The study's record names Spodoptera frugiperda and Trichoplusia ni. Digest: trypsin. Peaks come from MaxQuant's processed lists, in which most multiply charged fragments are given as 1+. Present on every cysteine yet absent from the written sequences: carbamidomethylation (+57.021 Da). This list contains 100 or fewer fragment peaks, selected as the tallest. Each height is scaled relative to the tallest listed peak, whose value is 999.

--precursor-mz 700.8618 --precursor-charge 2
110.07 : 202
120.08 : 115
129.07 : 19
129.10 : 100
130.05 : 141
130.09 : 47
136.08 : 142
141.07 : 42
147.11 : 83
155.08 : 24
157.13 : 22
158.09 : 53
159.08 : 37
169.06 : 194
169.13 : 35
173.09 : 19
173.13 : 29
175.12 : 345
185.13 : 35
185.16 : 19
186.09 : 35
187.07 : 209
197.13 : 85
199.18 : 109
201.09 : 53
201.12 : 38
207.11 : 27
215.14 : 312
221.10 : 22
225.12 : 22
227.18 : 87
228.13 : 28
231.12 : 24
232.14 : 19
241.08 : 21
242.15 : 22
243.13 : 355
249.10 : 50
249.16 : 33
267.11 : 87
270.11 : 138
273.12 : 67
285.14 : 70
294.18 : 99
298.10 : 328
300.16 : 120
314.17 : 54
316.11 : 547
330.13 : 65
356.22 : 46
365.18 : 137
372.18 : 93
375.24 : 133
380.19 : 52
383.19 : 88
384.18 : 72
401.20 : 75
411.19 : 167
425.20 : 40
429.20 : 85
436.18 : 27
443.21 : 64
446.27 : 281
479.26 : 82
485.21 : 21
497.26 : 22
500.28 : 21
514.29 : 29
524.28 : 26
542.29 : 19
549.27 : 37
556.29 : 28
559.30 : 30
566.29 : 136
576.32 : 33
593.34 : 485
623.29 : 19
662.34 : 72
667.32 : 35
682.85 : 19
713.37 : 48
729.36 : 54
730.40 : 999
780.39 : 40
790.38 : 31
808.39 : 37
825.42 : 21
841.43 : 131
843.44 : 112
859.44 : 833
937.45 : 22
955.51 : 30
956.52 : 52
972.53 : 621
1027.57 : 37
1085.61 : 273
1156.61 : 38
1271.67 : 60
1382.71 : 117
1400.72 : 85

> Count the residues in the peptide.
It has 12 residues.

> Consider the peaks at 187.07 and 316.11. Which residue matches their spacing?
The observed gap, 129.04, agrees with the residue mass of glutamate (E), 129.04.

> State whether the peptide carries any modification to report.
No modifications to list.

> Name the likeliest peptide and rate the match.
1. EGELLEHFASLR (99%)

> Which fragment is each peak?
H immonium: 110.07
F immonium: 120.08
y1-NH3: 158.09
a2: 159.08
b2-H2O: 169.06
internal SL-CO: 173.13
y1: 175.12
b2: 187.07
internal LL-CO: 199.18
internal SL: 201.12
internal EL-CO: 215.14
internal EL-H2O: 225.12
internal LL: 227.18
internal EL: 243.13
internal EH-H2O: 249.10
internal EH: 267.11
internal HF: 285.14
b3-H2O: 298.10
internal GEL: 300.16
b3: 316.11
internal ELL: 356.22
y3: 375.24
internal LEH: 380.19
a4: 401.20
b4-H2O: 411.19
b4: 429.20
y4: 446.27
b5-H2O: 524.28
b5: 542.29
y5-NH3: 576.32
y5: 593.34
y6-NH3: 713.37
y6: 730.40
a7: 780.39
b7-H2O: 790.38
b7: 808.39
y7-H2O: 841.43
y7: 859.44
y8: 972.53
y9: 1085.61
y11: 1271.67
precursor: 1400.72

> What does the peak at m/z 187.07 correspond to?
Assignment for m/z 187.07: b2, i.e. the first 2 residues (EG), charge 1+.

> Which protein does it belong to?
Exocyst complex component (LOC118264043, A0A9R0CX80, Spodoptera frugiperda), residues 671 to 682; it is shared, with other genes numbering 2.

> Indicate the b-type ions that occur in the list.
b2, b3, b4, b5 and b7.

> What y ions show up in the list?
y1, y3, y4, y5, y6, y7, y8, y9 and y11.